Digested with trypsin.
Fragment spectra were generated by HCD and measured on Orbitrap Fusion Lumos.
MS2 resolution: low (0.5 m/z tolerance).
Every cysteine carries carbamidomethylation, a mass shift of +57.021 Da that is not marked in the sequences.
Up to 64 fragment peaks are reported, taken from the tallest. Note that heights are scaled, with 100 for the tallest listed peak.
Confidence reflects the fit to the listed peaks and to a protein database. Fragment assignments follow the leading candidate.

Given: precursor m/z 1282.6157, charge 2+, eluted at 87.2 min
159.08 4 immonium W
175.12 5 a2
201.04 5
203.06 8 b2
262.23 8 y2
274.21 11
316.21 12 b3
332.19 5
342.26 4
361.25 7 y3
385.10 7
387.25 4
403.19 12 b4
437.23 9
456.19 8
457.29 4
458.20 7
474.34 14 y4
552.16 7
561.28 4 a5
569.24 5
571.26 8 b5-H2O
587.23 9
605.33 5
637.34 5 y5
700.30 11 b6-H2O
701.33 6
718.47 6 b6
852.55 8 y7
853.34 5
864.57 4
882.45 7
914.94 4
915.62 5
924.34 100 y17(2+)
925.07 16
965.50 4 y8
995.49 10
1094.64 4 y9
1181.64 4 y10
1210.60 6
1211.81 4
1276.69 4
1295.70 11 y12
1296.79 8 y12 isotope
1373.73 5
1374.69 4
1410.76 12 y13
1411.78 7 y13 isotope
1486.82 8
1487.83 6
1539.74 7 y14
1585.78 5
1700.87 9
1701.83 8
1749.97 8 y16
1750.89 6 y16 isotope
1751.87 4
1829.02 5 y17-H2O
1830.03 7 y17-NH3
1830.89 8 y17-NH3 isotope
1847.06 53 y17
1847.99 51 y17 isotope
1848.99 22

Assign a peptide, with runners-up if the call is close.
1. AMLSWEPPLEDGGSEITNYIVDK, probability 99%

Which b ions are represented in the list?
b2, b3, b4 and b6.